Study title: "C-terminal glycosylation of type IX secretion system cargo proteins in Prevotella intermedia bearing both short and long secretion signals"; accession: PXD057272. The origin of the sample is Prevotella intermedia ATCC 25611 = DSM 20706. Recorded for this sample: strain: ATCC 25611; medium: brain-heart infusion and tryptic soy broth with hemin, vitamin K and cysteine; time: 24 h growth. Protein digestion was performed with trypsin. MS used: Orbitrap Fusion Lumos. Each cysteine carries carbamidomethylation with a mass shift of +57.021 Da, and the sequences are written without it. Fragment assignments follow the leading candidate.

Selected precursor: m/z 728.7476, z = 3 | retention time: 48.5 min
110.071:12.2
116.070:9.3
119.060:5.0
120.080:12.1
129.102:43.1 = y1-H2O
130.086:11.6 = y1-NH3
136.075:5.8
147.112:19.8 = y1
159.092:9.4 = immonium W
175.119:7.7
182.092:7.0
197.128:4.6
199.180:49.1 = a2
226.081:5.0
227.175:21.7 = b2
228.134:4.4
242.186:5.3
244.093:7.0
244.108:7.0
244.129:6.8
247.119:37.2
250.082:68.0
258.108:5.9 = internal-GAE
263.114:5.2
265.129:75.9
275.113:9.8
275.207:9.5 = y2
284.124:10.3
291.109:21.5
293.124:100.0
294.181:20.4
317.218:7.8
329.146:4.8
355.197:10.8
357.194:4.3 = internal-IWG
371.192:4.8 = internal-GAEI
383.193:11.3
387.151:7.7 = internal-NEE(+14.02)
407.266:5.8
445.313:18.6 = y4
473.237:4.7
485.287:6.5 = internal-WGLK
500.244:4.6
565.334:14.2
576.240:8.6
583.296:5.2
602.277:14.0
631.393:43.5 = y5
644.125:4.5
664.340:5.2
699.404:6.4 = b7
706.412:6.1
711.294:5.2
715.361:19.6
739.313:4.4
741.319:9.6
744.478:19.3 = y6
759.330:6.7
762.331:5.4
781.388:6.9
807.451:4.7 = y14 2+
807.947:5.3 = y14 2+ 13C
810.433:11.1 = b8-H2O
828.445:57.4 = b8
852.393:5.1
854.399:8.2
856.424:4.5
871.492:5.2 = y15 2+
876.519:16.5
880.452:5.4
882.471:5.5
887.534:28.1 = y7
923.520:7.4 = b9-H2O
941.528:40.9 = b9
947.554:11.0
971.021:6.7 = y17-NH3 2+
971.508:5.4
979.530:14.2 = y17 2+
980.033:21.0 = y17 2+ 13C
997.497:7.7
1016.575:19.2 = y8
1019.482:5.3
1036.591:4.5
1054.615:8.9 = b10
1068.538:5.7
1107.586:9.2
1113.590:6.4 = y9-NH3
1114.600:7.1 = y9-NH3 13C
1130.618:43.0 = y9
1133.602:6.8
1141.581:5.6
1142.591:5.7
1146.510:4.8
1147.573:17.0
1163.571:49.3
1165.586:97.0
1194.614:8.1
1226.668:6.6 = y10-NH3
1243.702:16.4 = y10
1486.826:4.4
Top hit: LLTDKGAEILNEE(+14.02)IWGLKK
ID confidence: very likely
Mods: methylation on E13; Elemental formula: C100H166N24O30; Theoretical neutral mass: 2183.2202 Da; Explained intensity: 39%; Protein: Small ribosomal subunit protein bS6 (rpsF, A0A0H5BL28); Location: 29-47; Protein's organism: Prevotella intermedia; Neutral mass: 2183.221 Da; Stretches of unproven order: T3-D4, G6-A7, G16-L17